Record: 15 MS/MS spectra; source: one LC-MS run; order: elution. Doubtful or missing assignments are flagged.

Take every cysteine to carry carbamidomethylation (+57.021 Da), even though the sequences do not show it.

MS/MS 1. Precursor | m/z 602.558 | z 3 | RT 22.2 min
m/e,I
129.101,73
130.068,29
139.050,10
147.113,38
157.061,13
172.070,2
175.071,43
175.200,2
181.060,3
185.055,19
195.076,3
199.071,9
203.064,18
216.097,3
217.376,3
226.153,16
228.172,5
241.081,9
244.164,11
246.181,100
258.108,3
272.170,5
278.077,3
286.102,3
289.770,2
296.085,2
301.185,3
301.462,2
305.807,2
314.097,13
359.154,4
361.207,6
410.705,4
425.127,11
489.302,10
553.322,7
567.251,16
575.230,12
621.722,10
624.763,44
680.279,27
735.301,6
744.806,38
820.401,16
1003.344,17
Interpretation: N(+0.98)S(+79.97)QEDSEDSEDKDVK
Estimated probability: 0.55
Runners-up: NSQEDS(+79.97)EDSEDKDVK at M+1, probability 0.05; something unlisted, probability 0.40
Fragment assignments, assuming the first:
m/z 246.181: y2
m/z 129.101: y1-H2O
m/z 624.763: y11-H2O++
m/z 147.113: y1
m/z 185.055: b2-H3PO4
m/z 567.251: y10-H2O++
m/z 820.401: y7
m/z 489.302: y4
m/z 361.207: y3
m/z 228.172: y2-H2O
m/z 359.154: internal DKD
m/z 410.705: y7++

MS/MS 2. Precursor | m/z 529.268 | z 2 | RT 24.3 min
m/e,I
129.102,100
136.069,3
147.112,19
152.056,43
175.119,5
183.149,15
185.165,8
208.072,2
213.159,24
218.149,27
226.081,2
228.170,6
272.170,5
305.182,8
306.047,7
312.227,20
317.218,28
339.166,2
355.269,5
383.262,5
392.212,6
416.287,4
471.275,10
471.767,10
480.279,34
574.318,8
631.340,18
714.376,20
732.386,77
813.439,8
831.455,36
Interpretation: KVTGS(+79.97)LSSAK
Estimated probability: 0.85
Runners-up: KVTGSLS(+79.97)SAK, probability 0.10
These differ only in where the modification sits.
Modified residues: phosphorylation on S5
Protein's organism: Homo sapiens
Fragment assignments, assuming the first:
m/z 129.102: y1-H2O
m/z 732.386: y8-H3PO4
m/z 831.455: y9-H3PO4
m/z 480.279: parent-H3PO4++
m/z 218.149: y2
m/z 147.112: y1
m/z 631.340: y7-H3PO4
m/z 813.439: b9-H3PO4
m/z 305.182: y3
m/z 574.318: y6-H3PO4
m/z 392.212: y4
m/z 228.170: b2

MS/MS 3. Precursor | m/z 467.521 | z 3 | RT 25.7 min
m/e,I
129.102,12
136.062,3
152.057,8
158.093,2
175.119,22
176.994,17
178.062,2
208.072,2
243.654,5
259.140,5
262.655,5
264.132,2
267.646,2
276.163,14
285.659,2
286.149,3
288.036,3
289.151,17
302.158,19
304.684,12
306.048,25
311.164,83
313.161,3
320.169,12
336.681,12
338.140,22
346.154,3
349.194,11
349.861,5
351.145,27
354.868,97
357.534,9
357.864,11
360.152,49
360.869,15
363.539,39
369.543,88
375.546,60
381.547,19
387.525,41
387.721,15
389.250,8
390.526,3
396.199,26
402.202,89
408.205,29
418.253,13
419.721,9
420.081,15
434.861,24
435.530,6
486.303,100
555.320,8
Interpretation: S(+79.97)RSRT(+79.97)S(+79.97)PITR
Estimated probability: 0.25
Runners-up: S(+79.97)RS(+79.97)RTS(+79.97)PITR, probability 0.20; SRS(+79.97)RT(+79.97)S(+79.97)PITR, probability 0.15; something unlisted, probability 0.40
These differ only in where the modification sits.
Fragment assignments, assuming the first:
m/z 486.303: y4
m/z 434.861: parent-H3PO4+++
m/z 175.119: y1
m/z 276.163: y2
m/z 389.250: y3
m/z 555.320: y5-H3PO4
m/z 259.140: y2-NH3
m/z 243.654: y4++
m/z 313.161: b3-H3PO4
m/z 158.093: y1-NH3

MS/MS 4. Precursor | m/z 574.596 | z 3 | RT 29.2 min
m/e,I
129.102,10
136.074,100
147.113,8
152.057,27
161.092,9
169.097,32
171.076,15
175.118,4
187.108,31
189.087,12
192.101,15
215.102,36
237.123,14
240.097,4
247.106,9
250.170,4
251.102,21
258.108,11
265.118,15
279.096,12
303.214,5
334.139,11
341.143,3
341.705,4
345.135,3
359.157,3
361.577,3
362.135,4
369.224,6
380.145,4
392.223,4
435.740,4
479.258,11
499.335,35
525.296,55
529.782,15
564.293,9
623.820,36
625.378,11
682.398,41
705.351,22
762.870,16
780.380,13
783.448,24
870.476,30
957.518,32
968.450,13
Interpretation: VDYTSTSSTGGS(+79.97)PVRK
Estimated probability: 0.99
Runners-up: none in contention
Modified residues: phosphorylation on S12
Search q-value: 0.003
Protein's organism: Homo sapiens
Fragment assignments:
m/z 136.074: imm Y
m/z 682.398: y7-H3PO4
m/z 215.102: b2
m/z 623.820: y13-H3PO4++
m/z 499.335: y4
m/z 957.518: y10-H3PO4
m/z 187.108: a2
m/z 870.476: y9-H3PO4
m/z 783.448: y8-H3PO4
m/z 251.102: internal DY-CO
m/z 762.870: y15-H3PO4++
m/z 171.076: internal TS-H2O
m/z 529.782: y11-H3PO4++
m/z 265.118: internal YT
m/z 237.123: internal YT-CO
m/z 780.380: y7
m/z 968.450: y9
m/z 189.087: internal TS
m/z 279.096: internal DY
m/z 479.258: y10-H3PO4++
m/z 625.378: y6-H3PO4
m/z 129.102: y1-H2O
m/z 161.092: internal TS-CO
m/z 247.106: internal YT-H2O
m/z 147.113: y1
m/z 303.214: y2
m/z 435.740: y9-H3PO4++
m/z 362.135: internal DYT-H2O
m/z 380.145: internal DYT
m/z 392.223: y8-H3PO4++
m/z 341.705: y7-H3PO4++
m/z 250.170: y4++

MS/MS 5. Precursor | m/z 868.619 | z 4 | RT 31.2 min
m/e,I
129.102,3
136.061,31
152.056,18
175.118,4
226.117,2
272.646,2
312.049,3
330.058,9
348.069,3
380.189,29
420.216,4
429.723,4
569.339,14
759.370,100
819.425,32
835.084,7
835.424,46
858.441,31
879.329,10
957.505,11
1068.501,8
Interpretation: unidentified

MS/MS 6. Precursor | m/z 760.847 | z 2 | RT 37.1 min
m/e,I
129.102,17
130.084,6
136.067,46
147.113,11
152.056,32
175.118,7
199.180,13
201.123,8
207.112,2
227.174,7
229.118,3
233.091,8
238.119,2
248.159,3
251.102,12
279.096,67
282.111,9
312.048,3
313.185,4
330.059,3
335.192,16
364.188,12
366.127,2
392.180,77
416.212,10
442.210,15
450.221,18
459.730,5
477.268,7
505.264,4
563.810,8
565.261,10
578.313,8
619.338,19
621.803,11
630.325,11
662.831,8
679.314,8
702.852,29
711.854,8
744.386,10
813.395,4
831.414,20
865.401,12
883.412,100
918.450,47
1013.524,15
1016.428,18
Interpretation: YDIISS(+79.97)PSKDSTK
Estimated probability: 0.75
Runners-up: YDIISSPS(+79.97)KDSTK, probability 0.25
These differ only in where the modification sits.
Protein's organism: Homo sapiens
Fragment assignments, assuming the first:
m/z 392.180: b3
m/z 279.096: b2
m/z 918.450: y9-H3PO4
m/z 831.414: y8-H3PO4
m/z 1016.428: y9
m/z 450.221: y4
m/z 129.102: y1-H2O
m/z 335.192: y3
m/z 199.180: internal II-CO
m/z 251.102: a2
m/z 364.188: a3
m/z 621.803: y11++
m/z 147.113: y1
m/z 630.325: y12-H3PO4++
m/z 416.212: y8-H3PO4++
m/z 565.261: y10++
m/z 744.386: y7-H2O
m/z 711.854: parent-H3PO4++
m/z 578.313: y5
m/z 679.314: y12++
m/z 201.123: internal IS
m/z 477.268: a4
m/z 227.174: internal II
m/z 130.084: y1-NH3
m/z 459.730: y9-H3PO4++
m/z 505.264: b4
m/z 313.185: internal PSK
m/z 229.118: internal DI
m/z 248.159: y2

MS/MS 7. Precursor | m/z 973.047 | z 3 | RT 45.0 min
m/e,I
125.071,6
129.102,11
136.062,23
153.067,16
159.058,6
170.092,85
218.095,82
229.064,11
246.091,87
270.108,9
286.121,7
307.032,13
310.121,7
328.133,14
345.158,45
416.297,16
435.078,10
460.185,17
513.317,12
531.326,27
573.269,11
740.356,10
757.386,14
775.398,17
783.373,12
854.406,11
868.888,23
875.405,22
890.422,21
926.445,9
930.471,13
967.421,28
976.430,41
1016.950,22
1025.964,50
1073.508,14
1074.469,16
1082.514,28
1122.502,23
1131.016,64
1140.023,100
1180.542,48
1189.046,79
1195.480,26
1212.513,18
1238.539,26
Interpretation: NMVDLVNTHHLHS(+79.97)S(+79.97)S(+79.97)DDEDDRLK
Estimated probability: 0.40
Runners-up: NMVDLVNT(+79.97)HHLHSS(+79.97)S(+79.97)DDEDDRLK, probability 0.20; NMVDLVNT(+79.97)HHLHS(+79.97)SS(+79.97)DDEDDRLK, probability 0.15; NMVDLVNT(+79.97)HHLHS(+79.97)S(+79.97)SDDEDDRLK, probability 0.10
These differ only in where the modification sits.
Protein's organism: Homo sapiens
Fragment assignments, assuming the first:
m/z 246.091: b2
m/z 218.095: a2
m/z 345.158: b3
m/z 531.326: y4
m/z 890.422: y7
m/z 460.185: b4
m/z 775.398: y6
m/z 1074.469: y9-H3PO4
m/z 416.297: y3
m/z 328.133: b3-NH3
m/z 757.386: y6-H2O
m/z 513.317: y4-H2O
m/z 129.102: y1-H2O
m/z 573.269: b5
m/z 229.064: b2-NH3

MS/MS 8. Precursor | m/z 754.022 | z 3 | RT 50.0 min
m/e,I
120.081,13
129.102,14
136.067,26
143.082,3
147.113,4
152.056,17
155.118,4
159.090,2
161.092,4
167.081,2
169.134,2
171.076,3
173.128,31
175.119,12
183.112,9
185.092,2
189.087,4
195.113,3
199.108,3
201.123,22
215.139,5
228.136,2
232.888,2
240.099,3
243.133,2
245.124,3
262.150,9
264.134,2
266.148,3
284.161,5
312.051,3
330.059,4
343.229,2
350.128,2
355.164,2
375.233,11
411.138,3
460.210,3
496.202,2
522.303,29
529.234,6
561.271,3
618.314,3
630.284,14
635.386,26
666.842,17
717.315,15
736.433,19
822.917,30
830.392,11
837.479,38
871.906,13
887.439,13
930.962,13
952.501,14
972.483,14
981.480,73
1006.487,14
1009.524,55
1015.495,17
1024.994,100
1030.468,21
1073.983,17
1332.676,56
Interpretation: ISTSESRS(+79.97)PPEGDTTLFLSR
Estimated probability: 0.75
Runners-up: ISTSES(+79.97)RSPPEGDTTLFLSR, probability 0.20
These differ only in where the modification sits.
Protein's organism: Homo sapiens
Fragment assignments, assuming the first:
m/z 1024.994: y19-H3PO4++
m/z 981.480: y18-H3PO4++
m/z 1332.676: y12
m/z 1009.524: y9
m/z 837.479: y7
m/z 173.128: a2
m/z 822.917: y15-H3PO4++
m/z 522.303: y4
m/z 635.386: y5
m/z 201.123: b2
m/z 1030.468: y18++
m/z 736.433: y6
m/z 666.842: y12++
m/z 1073.983: y19++
m/z 952.501: y8
m/z 930.962: y17-H3PO4++
m/z 887.439: y16-H3PO4++
m/z 120.081: imm F
m/z 871.906: y15++
m/z 175.119: y1
m/z 830.392: b8-H3PO4
m/z 375.233: y3
m/z 262.150: y2
m/z 183.112: b2-H2O
m/z 215.139: internal TL
m/z 284.161: b3-H2O
m/z 161.092: internal ST-CO
m/z 189.087: internal ST
m/z 618.314: y11++
m/z 460.210: internal SESR
m/z 171.076: internal ST-H2O
m/z 195.113: internal PP
m/z 245.124: y2-NH3
m/z 561.271: y10-NH3++
m/z 411.138: internal SRS(+79.97)
m/z 496.202: internal PPEGD

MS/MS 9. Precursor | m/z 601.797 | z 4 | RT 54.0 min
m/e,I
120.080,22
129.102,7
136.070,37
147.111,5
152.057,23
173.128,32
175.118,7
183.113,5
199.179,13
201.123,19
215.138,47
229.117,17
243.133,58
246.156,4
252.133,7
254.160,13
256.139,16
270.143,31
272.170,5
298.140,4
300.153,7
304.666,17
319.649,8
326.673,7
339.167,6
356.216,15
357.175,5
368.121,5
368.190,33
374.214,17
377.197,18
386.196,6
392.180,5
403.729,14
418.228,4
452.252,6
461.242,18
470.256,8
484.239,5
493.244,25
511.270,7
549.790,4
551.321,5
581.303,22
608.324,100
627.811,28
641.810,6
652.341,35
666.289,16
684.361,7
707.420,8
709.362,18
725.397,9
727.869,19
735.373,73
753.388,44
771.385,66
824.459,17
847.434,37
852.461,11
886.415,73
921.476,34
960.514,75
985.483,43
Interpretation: PRPTEATVSLS(+79.97)SLVDYPHQAR
Estimated probability: 0.60
Runners-up: PRPTEATVSLSS(+79.97)LVDYPHQAR, probability 0.25; PRPTEATVS(+79.97)LSSLVDYPHQAR, probability 0.15
These differ only in where the modification sits.
Protein's organism: Homo sapiens
Fragment assignments, assuming the first:
m/z 608.324: y5
m/z 886.415: y7
m/z 735.373: b7-H2O
m/z 771.385: y6
m/z 753.388: b7
m/z 985.483: y8
m/z 652.341: b6
m/z 921.476: b9-H2O
m/z 368.190: b7-H2O++
m/z 173.128: internal TV-CO
m/z 627.811: y11-H3PO4++
m/z 493.244: y8++
m/z 581.303: b5
m/z 727.869: y13-H3PO4++
m/z 201.123: internal TV
m/z 461.242: b9-H2O++
m/z 377.197: b7++
m/z 304.666: y5++
m/z 824.459: a8
m/z 374.214: y3
m/z 256.139: y4++
m/z 254.160: b2
m/z 852.461: b8
m/z 725.397: a7
m/z 684.361: y12-H3PO4++
m/z 326.673: b6++
m/z 511.270: y4
m/z 175.118: y1
m/z 386.196: y6++
m/z 484.239: y8-H2O++
m/z 183.113: internal TV-H2O
m/z 368.121: internal SLS(+79.97)
m/z 549.790: y9++
m/z 246.156: y2

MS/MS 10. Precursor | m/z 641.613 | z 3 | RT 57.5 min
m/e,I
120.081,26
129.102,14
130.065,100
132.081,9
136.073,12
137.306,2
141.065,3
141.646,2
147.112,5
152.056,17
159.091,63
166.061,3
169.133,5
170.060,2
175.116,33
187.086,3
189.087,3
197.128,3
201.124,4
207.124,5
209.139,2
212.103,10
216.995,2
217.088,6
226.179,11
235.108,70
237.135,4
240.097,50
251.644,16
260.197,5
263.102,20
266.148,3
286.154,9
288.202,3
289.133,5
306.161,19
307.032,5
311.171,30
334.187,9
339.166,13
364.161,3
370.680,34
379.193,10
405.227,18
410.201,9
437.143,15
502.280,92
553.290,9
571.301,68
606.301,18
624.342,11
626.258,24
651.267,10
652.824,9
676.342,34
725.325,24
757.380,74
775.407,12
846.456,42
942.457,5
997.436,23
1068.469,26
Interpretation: DFEPHVSANAWS(+79.97)PVMR
Estimated probability: 0.99
Runners-up: none in contention
Modified residues: phosphorylation on S12
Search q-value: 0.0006
Protein's organism: Homo sapiens
Fragment assignments:
m/z 502.280: y4
m/z 757.380: y6-H3PO4
m/z 235.108: a2
m/z 571.301: y5-H3PO4
m/z 159.091: imm W
m/z 120.081: imm F
m/z 1068.469: b10
m/z 725.325: b6
m/z 626.258: b5
m/z 997.436: b9
m/z 263.102: b2
m/z 306.161: y2
m/z 405.227: y3
m/z 606.301: internal PHVSAN
m/z 251.644: y4++
m/z 379.193: y6-H3PO4++
m/z 651.267: y5-H2O
m/z 334.187: internal PHV
m/z 286.154: y5-H3PO4++
m/z 942.457: y8-H3PO4
m/z 169.133: internal PV-CO
m/z 289.133: y2-NH3
m/z 237.135: internal HV
m/z 364.161: internal EPH
m/z 197.128: internal PV
m/z 209.139: internal HV-CO

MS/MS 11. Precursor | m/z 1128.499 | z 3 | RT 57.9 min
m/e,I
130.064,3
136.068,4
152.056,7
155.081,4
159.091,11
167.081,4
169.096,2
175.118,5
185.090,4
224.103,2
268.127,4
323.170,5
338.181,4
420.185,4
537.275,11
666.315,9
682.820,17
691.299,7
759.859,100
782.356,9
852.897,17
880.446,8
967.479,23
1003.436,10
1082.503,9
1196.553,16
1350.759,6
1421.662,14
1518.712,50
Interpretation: SPT(+79.97)TSPIYHN(+0.98)GQDLSWPGPANDSTLEAQYR
Estimated probability: 0.85
Runners-up: something unlisted, probability 0.15
Modified residues: phosphorylation on T3 and deamidation on N10
Protein's organism: Homo sapiens
Fragment assignments:
m/z 759.859: y14++
m/z 1518.712: y14
m/z 967.479: y8
m/z 852.897: y15++
m/z 682.820: y12++
m/z 1196.553: y10
m/z 1421.662: y13
m/z 537.275: y4
m/z 159.091: imm W
m/z 666.315: y5
m/z 1082.503: y9
m/z 880.446: y7
m/z 691.299: b13-H3PO4++
m/z 323.170: internal PGPA
m/z 175.118: y1
m/z 338.181: y2
m/z 155.081: internal PG
m/z 167.081: b2-H2O
m/z 268.127: b3-H3PO4
m/z 185.090: b2
m/z 169.096: internal PA

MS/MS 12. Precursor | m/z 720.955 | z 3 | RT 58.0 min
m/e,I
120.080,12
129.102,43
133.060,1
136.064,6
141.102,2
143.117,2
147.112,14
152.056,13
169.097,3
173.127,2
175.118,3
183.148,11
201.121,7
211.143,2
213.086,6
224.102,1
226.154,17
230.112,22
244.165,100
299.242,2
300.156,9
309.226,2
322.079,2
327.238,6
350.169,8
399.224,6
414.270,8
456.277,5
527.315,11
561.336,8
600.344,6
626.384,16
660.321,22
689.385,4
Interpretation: KVVEAVNS(+79.97)DS(+79.97)DS(+79.97)EFGIPK
Estimated probability: 0.85
Runners-up: something unlisted, probability 0.15
Modified residues: phosphorylation on S8, phosphorylation on S10 and phosphorylation on S12
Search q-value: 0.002
Protein's organism: Homo sapiens
Fragment assignments:
m/z 244.165: y2
m/z 129.102: y1-H2O
m/z 226.154: y2-H2O
m/z 626.384: b6
m/z 147.112: y1
m/z 120.080: imm F
m/z 527.315: b5
m/z 300.156: internal VEA
m/z 561.336: y5
m/z 414.270: y4
m/z 399.224: internal VVEA
m/z 327.238: b3
m/z 456.277: b4
m/z 309.226: b3-H2O
m/z 211.143: b2-NH3
m/z 299.242: a3

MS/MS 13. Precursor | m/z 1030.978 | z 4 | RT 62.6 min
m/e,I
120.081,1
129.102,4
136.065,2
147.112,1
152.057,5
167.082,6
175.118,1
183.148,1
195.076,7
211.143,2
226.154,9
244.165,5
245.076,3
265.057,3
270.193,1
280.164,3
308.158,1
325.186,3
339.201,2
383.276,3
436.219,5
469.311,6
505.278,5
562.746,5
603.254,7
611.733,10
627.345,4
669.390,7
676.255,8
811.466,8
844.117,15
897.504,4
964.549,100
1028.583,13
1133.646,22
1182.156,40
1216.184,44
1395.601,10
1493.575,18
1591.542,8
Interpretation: RLLEDS(+79.97)DS(+79.97)EDEAAPS(+79.97)PLQPALRPNPTAILDEAPKPK
Estimated probability: 0.85
Runners-up: something unlisted, probability 0.15
Modified residues: phosphorylation on S6, phosphorylation on S8 and phosphorylation on S15
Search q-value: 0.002
Protein's organism: Homo sapiens
Fragment assignments:
m/z 964.549: y18++
m/z 1133.646: y21++
m/z 1493.575: b13-H3PO4
m/z 844.117: y23+++
m/z 1028.583: y19++
m/z 611.733: b10-H3PO4++
m/z 226.154: y2-H2O
m/z 676.255: b11-H3PO4++
m/z 1591.542: b13
m/z 669.390: y6
m/z 603.254: internal PS(+79.97)PLQ
m/z 469.311: y4
m/z 244.165: y2
m/z 129.102: y1-H2O
m/z 627.345: b5
m/z 897.504: y8
m/z 265.057: internal PS(+79.97)
m/z 383.276: b3
m/z 245.076: internal ED
m/z 339.201: internal PLQ
m/z 211.143: internal PL
m/z 270.193: b2
m/z 147.112: y1
m/z 183.148: internal PL-CO

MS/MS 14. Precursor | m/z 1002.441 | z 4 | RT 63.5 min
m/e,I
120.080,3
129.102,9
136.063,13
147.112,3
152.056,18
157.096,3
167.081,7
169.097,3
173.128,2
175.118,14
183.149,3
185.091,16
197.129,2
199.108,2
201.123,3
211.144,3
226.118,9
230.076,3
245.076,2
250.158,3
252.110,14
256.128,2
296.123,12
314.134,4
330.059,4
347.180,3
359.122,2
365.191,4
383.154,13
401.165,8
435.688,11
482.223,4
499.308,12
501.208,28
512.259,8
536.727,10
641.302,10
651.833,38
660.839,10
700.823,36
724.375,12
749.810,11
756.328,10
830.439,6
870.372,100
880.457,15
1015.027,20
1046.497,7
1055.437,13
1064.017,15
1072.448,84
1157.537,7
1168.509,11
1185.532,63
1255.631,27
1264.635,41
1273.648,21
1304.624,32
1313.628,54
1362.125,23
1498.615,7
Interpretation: HNLFEDNMALPS(+79.97)ESVSSLTDLKPPTGS(+79.97)NQAS(+79.97)PARR
Estimated probability: 0.15
Runners-up: HNLFEDNMALPSES(+79.97)VSSLTDLKPPTGS(+79.97)NQAS(+79.97)PARR, probability 0.15; HNLFEDNMALPSESVS(+79.97)SLTDLKPPTGS(+79.97)NQAS(+79.97)PARR, probability 0.10; HNLFEDNMALPSESVSS(+79.97)LTDLKPPTGS(+79.97)NQAS(+79.97)PARR, probability 0.10; something unlisted, probability 0.50
These differ only in where the modification sits.
Fragment assignments, assuming the first:
m/z 870.372: b7
m/z 1072.448: b9
m/z 1185.532: b10
m/z 700.823: y13-H3PO4++
m/z 501.208: b8++
m/z 252.110: b2
m/z 175.118: y1
m/z 499.308: y4
m/z 749.810: y13++
m/z 435.688: b7++
m/z 1168.509: b10-NH3
m/z 536.727: b9++
m/z 756.328: b6
m/z 641.302: b5
m/z 512.259: b4
m/z 1157.537: a10
m/z 1498.615: y13
m/z 365.191: b3
m/z 250.158: y4++
m/z 230.076: internal DN
m/z 201.123: internal SL
m/z 120.080: imm F
m/z 347.180: b3-H2O
m/z 183.149: internal LP-CO
m/z 211.144: internal LP
m/z 169.097: internal PA
m/z 173.128: internal SL-CO
m/z 245.076: internal ED
m/z 256.128: internal PTG
m/z 199.108: internal PT

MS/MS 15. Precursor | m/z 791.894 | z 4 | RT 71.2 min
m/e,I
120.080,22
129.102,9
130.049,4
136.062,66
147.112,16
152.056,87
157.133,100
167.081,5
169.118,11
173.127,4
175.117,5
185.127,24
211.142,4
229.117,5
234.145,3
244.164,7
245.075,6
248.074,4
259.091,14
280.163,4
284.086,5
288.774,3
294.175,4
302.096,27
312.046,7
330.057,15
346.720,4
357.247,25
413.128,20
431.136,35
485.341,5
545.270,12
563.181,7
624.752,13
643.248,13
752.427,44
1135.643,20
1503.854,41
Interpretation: ALN(+0.98)GDDRPS(+79.97)SPVEELPSLAFENFLKPIK
Estimated probability: 0.60
Runners-up: something unlisted, probability 0.40
Fragment assignments:
m/z 157.133: a2
m/z 752.427: y13++
m/z 1503.854: y13
m/z 357.247: y3
m/z 185.127: b2
m/z 120.080: imm F
m/z 1135.643: y9
m/z 147.112: y1
m/z 259.091: internal EE
m/z 129.102: y1-H2O
m/z 485.341: y4
m/z 229.117: internal LN(+0.98)
m/z 211.142: internal LP

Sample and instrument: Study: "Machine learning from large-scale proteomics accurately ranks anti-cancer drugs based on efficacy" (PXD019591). Sample species: Homo sapiens. Sample details: material: cancer cell line. Protease: trypsin. Acquisition instrument: Q Exactive Plus.